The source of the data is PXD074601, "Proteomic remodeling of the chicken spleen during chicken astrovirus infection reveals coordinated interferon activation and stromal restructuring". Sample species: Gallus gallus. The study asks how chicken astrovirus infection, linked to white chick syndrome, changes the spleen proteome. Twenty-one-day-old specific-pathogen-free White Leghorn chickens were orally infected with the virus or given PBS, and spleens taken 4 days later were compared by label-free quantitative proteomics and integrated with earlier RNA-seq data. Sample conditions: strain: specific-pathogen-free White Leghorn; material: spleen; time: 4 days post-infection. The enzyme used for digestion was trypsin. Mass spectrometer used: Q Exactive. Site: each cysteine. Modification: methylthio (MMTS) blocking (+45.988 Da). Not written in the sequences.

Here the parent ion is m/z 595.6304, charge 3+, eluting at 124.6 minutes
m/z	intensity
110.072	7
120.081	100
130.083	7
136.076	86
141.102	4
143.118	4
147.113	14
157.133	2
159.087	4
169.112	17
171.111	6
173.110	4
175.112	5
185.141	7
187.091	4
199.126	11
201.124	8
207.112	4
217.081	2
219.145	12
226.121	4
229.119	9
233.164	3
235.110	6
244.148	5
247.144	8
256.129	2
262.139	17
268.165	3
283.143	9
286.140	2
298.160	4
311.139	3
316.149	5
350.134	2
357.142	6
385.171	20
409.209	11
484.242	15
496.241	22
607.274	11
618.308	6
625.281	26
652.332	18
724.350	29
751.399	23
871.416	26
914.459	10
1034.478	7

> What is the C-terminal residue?
The residue is lysine (K).

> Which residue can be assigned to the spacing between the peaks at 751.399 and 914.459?
The gap comes to 163.060. The residue that fits is tyrosine (Y), residue mass 163.063.

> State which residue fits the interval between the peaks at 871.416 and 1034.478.
Here the gap is 163.062, a match for tyrosine (Y) with its residue mass of 163.063.

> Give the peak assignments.
immonium F (120.081) | immonium Y (136.076) | a2 (141.102) | y1 (147.113) | int(EV-CO) (201.124) | int(ES) (217.081) | int(EV) (229.119) | int(FV) (247.144) | int(PTG) (256.129) | y2 (262.139) | b3 (268.165) | int(YF-CO) (283.143) | int(GEV) (286.140) | int(YF) (311.139) | int(VES) (316.149) | int(SFD) (350.134) | int(PTGE) (385.171) | y3 (409.209) | int(PTGEV) (484.242) | y4 (496.241) | y5-H2O (607.274) | y5 (625.281) | b7 (652.332) | y6 (724.350) | b8 (751.399) | y7 (871.416) | b9 (914.459) | y8 (1034.478)

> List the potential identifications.
APVPTGEVYFVESFDK
ID confidence: secure, 99%

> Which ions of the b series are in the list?
b3, b7, b8 and b9.

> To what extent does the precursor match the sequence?
The calculated m/z equals 595.6296; accordingly, the error equals +1.4 ppm.